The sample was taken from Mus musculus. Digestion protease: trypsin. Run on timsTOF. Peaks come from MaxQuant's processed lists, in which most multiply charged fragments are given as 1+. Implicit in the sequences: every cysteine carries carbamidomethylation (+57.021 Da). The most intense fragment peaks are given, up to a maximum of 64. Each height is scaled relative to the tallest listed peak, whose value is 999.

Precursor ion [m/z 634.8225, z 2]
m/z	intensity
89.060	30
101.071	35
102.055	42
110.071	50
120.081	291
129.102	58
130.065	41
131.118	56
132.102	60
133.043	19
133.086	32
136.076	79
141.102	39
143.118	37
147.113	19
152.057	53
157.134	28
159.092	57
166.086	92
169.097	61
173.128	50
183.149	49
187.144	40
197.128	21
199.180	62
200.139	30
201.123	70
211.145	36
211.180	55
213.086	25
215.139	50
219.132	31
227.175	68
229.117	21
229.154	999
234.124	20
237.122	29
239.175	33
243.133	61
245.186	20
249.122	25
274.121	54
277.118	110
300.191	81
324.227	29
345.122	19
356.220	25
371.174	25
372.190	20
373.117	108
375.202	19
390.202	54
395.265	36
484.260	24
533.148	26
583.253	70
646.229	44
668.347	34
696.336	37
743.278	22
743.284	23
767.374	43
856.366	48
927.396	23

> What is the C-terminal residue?
Leucine or isoleucine (L/I)

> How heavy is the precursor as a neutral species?
1267.630 Da, the result of (m/z minus 1.00728) times 2.

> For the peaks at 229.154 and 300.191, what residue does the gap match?
The spacing of 71.037 matches alanine (A), whose residue mass is 71.037.

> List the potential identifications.
LCPDCPLLAPL
Estimated confidence: 99%
Alternative assignments: none

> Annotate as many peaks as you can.
- y1, 132.10
- immonium C(cam), 133.04
- y2-H2O, 211.15
- y2, 229.15
- b2, 274.12
- y3, 300.19
- int(PLL), 324.23
- b3, 371.17
- int(CPD), 373.12
- y4-H2O, 395.27
- int(CPLL), 484.26
- int(CPDC), 533.15
- int(PDCPL), 583.25
- b5, 646.23
- int(PDCPLL), 696.34
- b6, 743.28
- b7, 856.37

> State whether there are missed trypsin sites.
There are none.

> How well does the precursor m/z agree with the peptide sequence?
Theoretical m/z 634.8225; mass error 0.0 ppm.